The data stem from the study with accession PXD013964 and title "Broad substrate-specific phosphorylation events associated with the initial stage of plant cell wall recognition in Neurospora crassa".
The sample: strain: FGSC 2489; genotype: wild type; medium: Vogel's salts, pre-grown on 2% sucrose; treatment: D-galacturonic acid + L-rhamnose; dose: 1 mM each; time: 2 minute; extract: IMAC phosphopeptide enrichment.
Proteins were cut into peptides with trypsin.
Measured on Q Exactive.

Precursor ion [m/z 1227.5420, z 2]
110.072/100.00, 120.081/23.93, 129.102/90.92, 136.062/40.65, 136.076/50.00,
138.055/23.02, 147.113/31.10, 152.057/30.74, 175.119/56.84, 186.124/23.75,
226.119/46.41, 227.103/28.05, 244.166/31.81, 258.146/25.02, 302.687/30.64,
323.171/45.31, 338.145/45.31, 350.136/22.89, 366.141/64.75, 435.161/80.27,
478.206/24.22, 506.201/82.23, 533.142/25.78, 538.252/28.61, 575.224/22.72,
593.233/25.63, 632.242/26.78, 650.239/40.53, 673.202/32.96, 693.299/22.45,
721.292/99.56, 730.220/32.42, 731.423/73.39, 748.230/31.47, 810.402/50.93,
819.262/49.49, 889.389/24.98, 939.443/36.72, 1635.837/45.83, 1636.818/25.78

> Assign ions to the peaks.
- y1 +K, 147.113
- y4 +FDE, 538.252
- y7 +SGK, 810.402
- y8 +E, 939.443
- y15, 1635.837
- b3 +(ac)-ADH, 366.141
- b4 +S(ph), 533.142
- b7 +ASG, 748.230
- b8 +A, 819.262
- y1-H2O, 129.102
- y2-H2O, 258.146
- b4-H3PO4, 435.161
- b5-H3PO4, 506.201
- b6-H3PO4, 593.233
- b6-H2O, 673.202
- b7-H2O, 730.220
- b8-H3PO4, 721.292
- b10-H3PO4, 889.389
- a3, 338.145
- int GK, 186.124
- int GAP, 226.119
- immonium H, 110.072
- immonium F, 120.081

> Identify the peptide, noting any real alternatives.
1) (ac)-ADHS(ph)ASGAPALSTNIESGKFDEK (very high, 98%)

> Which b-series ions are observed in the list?
b3, b4, b7 and b8.

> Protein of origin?
Plasma membrane ATPase (pma-1, P07038), residues 2 to 24.

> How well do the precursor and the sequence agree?
Error in ppm: -2.2 (calculated m/z 1227.5447).

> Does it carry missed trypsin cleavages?
1, after K19.